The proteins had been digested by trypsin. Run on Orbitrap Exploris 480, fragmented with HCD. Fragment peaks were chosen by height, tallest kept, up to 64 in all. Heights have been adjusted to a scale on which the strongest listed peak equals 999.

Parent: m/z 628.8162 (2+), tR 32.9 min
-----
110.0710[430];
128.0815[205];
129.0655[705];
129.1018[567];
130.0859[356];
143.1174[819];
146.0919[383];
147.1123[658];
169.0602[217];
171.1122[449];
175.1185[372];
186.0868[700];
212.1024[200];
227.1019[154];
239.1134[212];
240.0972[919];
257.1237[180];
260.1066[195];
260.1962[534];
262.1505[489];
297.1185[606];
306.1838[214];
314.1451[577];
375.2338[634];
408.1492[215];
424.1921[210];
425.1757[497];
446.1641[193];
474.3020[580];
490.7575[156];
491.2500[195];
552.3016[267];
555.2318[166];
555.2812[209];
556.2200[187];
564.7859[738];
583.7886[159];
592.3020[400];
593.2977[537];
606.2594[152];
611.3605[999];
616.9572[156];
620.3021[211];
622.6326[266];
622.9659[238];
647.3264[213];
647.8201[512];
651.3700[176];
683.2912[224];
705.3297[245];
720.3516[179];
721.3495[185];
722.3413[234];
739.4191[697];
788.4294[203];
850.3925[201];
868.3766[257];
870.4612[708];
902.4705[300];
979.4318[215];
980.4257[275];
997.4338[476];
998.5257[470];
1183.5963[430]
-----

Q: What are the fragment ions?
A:
mz,ion
147.11,y1 +K
260.20,y2 +L
552.30,y4 +YE
651.37,y5 +V
788.43,y6 +H
902.47,y7 +N
564.79,y9++ +PE
593.30,y10++ +G
129.07,b2 +AG
606.26,b6
705.33,b7 +V
997.43,b9 +YE
129.10,y1-H2O
130.09,y1-NH3
979.43,b9-H2O
620.30,p-NH3++
110.07,imm. H

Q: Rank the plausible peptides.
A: AGPENHVYELK
Certainty: firm, 99%
Close rivals: -
Probable second peptide in the scan: QQGQMQGQQMQHVISR, charge 3, m/z 628.63; its peaks: y1 175.12, b2 257.12, y2 262.15, b3 314.15, y3 375.23, y4 474.30, y5 611.36, y6 739.42, y7 870.46, y10 1183.60